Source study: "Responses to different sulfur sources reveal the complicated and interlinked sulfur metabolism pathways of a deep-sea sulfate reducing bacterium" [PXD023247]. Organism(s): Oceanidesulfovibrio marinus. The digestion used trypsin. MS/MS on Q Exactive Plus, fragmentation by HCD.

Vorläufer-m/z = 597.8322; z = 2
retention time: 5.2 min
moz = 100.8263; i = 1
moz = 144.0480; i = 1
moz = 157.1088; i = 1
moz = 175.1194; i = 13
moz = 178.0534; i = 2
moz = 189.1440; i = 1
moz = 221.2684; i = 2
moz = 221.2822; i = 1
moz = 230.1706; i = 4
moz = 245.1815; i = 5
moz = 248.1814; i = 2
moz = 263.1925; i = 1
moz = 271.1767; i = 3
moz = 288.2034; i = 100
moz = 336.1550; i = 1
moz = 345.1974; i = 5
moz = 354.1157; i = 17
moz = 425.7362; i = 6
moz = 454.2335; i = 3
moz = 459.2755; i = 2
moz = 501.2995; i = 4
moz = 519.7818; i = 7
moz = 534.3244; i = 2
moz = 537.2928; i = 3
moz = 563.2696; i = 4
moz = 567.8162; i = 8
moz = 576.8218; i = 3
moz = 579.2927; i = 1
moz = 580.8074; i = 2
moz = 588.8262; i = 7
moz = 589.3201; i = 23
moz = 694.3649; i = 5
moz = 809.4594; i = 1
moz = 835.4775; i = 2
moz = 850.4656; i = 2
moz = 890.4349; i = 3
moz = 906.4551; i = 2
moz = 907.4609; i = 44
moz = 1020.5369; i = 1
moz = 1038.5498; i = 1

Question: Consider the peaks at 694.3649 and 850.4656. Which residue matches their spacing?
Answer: That is a gap of 156.1007, so it matches arginine (R) (residue mass 156.1011).

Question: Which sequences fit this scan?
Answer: [+229.1629]-DRPGHDLR
Estimated confidence: fairly high, 90%

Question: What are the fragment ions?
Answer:
- 157.1088: y1-H2O
- 175.1194: y1
- 230.1706: intact tag
- 271.1767: y2-NH3
- 288.2034: y2
- 345.1974: b1
- 425.7362: y7++
- 454.2335: b6++
- 501.2995: b2
- 588.8262: prec-H2O++
- 589.3201: prec-NH3++
- 694.3649: y6
- 850.4656: y7
- 890.4349: b6-NH3
- 907.4609: b6
- 1020.5369: b7

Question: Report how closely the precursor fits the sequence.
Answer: The expected m/z is 597.8307, making the error +2.5 ppm.

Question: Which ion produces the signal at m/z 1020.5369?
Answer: Peak at m/z 1020.5369, assigned b7: the first 7 residues (DRPGHDL), charge 1+.